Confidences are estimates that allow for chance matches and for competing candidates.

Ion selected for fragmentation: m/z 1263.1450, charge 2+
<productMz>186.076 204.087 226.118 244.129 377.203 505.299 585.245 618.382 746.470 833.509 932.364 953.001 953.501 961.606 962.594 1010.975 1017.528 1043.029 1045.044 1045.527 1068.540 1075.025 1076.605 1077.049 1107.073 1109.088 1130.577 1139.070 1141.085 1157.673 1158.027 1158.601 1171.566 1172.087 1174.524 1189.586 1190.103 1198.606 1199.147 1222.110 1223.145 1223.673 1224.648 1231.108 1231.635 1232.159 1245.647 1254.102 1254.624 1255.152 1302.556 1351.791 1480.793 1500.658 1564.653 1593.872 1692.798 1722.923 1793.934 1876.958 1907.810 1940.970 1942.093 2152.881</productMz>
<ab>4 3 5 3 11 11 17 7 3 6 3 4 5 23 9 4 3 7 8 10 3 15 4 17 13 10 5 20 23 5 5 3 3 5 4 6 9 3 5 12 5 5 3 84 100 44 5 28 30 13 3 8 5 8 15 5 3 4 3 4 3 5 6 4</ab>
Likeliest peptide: (ac)-SDKPDM(ox)AEIEKFDKSKLKKTE
Certainty: 98%
Elemental formula: C109H181N27O39S | Backbone bonds with an ion: 11 of 20 | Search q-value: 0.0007 | Source protein: Thymosin beta-4 (TMSB4X, P62328) | Organism: Homo sapiens | Order taken from the database: D2-K3, P4-D5, M6-E8, I9-E10, K11-D13, K19-E21
Matched peaks: y3 = 377.203, y4 = 505.299, y5 = 618.382, y6 = 746.470, y7 = 833.509, y8 = 961.606, y11 = 1351.791, y18(2+) = 1077.049, y20(2+) = 1198.606, b5 = 585.245, b8 = 932.364, b13 = 1564.653, b14 = 1692.798, b18(2+) = 1075.025, y18-NH3(2+) = 1068.540, y20-NH3(2+) = 1190.103, b19-NH3(2+) = 1130.577, precursor-NH3(2+) = 1254.624

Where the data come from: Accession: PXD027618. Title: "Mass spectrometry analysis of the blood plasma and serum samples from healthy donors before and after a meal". Species sampled: Homo sapiens. The sample: material: blood serum; clinical group: healthy; extract: endogenous peptides (below 10 kDa ultrafiltrate, C18 desalted). No protease was added before measurement. The instrument in this experiment was Q Exactive HF.